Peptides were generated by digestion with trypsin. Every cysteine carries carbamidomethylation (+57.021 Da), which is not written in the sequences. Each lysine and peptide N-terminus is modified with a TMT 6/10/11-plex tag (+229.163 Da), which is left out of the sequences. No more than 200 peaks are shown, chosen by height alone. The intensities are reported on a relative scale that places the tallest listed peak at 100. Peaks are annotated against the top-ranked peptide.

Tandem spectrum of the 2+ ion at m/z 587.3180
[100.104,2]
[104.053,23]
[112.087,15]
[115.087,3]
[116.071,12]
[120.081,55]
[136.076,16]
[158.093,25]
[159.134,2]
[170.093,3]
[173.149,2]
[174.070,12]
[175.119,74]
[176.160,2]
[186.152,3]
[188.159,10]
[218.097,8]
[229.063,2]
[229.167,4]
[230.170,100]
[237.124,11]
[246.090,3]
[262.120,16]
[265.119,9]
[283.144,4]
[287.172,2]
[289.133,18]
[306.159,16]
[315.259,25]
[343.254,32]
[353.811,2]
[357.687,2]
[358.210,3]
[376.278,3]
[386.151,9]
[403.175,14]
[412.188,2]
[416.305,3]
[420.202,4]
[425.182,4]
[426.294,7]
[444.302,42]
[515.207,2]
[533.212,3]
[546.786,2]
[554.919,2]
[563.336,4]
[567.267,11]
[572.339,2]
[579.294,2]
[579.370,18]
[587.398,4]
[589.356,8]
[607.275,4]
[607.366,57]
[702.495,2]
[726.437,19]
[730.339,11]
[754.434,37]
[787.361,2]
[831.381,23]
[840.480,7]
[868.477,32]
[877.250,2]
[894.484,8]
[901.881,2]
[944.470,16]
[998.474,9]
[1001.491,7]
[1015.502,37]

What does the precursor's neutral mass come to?
Multiplying (m/z − 1.00728) by 2 gives a neutral mass of 1172.621 Da.

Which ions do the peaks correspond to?
- 175.119: y1 +R
- 306.159: y2 +M
- 420.202: y3 +N
- 567.267: y4 +F
- 730.339: y5 +Y
- 831.381: y6 +T
- 343.254: b1 +L
- 444.302: b2 +T
- 607.366: b3 +Y
- 754.434: b4 +F
- 868.477: b5 +N
- 158.093: y1-NH3
- 289.133: y2-NH3
- 403.175: y3-NH3
- 426.294: b2-H2O
- 589.356: b3-H2O
- 315.259: a1
- 416.305: a2
- 579.370: a3
- 726.437: a4
- 840.480: a5
- 218.097: int(NM-CO)
- 237.124: int(TY-CO)
- 246.090: int(NM)
- 262.120: int(FN)
- 265.119: int(TY)
- 412.188: int(TYF)
- 425.182: int(YFN)
- 104.053: immonium M
- 112.087: immonium R-NH3
- 120.081: immonium F
- 136.076: immonium Y
- 230.170: whole tag

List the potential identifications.
* LTYFNMR (firm, 99%)

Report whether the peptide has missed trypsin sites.
No missed cleavages.